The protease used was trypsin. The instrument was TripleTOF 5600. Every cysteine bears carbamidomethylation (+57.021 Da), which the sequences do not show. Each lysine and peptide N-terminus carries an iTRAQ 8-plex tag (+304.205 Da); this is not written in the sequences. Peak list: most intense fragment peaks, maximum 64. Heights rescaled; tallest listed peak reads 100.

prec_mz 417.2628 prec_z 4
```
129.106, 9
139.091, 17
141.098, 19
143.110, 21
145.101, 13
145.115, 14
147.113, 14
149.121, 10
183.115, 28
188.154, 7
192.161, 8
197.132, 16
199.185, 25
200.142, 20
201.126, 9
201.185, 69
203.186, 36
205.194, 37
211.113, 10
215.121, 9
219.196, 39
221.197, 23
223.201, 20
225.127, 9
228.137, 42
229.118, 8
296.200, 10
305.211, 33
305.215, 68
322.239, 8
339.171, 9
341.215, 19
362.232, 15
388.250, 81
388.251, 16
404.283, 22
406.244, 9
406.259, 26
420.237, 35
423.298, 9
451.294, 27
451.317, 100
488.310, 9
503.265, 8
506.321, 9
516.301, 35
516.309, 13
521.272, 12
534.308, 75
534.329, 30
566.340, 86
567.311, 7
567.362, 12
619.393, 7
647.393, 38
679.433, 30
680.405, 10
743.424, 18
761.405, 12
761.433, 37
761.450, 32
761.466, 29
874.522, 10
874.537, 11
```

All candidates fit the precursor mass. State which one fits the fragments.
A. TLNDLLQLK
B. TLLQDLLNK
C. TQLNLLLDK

Option: C; peptide: TQLNLLLDK.

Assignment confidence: very high
Ions assigned:
| m/z | ion |
|---|---|
| 451.317 | y1 |
| 566.340 | y2 |
| 388.250 | y4-NH3²⁺ |
| 305.215 | whole tag |
| 647.393 | b3 |
| 761.450 | b4 |
| 534.329 | b2 |
| 679.433 | y3 |
| 406.259 | b1 |
| 743.424 | b4-H2O |
| 516.309 | b2-H2O |
| 874.537 | b5 |
| 506.321 | a2 |